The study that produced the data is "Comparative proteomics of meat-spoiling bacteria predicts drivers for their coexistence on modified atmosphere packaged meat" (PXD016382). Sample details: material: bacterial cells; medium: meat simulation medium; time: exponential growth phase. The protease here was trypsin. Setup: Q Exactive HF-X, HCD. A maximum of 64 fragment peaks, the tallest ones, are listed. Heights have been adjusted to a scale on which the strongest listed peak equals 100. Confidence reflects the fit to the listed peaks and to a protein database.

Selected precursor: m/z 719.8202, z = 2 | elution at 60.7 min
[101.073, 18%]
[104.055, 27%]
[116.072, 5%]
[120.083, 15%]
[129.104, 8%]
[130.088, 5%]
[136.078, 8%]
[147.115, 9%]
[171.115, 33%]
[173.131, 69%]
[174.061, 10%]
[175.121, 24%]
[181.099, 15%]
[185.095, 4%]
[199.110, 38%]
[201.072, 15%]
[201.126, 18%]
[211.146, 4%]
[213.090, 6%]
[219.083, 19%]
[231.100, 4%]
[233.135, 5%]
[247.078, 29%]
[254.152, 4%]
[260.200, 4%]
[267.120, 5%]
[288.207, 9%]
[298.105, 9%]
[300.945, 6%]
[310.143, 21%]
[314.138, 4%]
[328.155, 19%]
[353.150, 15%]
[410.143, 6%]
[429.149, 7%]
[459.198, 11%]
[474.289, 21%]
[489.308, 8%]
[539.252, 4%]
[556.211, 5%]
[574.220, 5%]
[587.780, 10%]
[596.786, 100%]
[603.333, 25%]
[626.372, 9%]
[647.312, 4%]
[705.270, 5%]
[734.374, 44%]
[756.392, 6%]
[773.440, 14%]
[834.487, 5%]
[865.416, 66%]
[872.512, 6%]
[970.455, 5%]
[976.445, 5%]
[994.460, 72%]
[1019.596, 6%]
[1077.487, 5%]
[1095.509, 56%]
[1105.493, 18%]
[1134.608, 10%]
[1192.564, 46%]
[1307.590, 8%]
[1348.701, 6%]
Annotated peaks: 175.121 is y1 +R, 288.207 is y2 +I, 474.289 is y3 +W, 603.333 is y4 +E, 734.374 is y5 +M, 865.416 is y6 +M, 994.460 is y7 +E, 1095.509 is y8 +T, 1192.564 is y9 +P, 596.786 is y9(2+), 1307.590 is y10 +D, 247.078 is b2 +MD, 574.220 is b5 +PTE, 705.270 is b6 +M, 976.445 is y7-H2O, 539.252 is y8-H2O(2+), 587.780 is y9-H2O(2+), 556.211 is b5-H2O, 219.083 is a2, 171.115 is int PT-CO, 181.099 is int PT-H2O, 185.095 is int DP-CO, 199.110 is int PT, 213.090 is int DP, 231.100 is int TE, 310.143 is int PTE-H2O, 314.138 is int DPT, 328.155 is int PTE, 459.198 is int PTEM, 104.055 is immonium M
ID: MDPTEMMEWIR
Estimated confidence: secure, 99%
Other possibilities: none
Molecular formula: C61H95N15O19S3
Monoisotopic mass: 1437.6091 Da
Mass error: +11.6 ppm
Bond coverage: 10 of 10
Protein's organism: Carnobacterium maltaromaticum
Precursor neutral mass: 1437.626 Da
Stretches of unproven order: none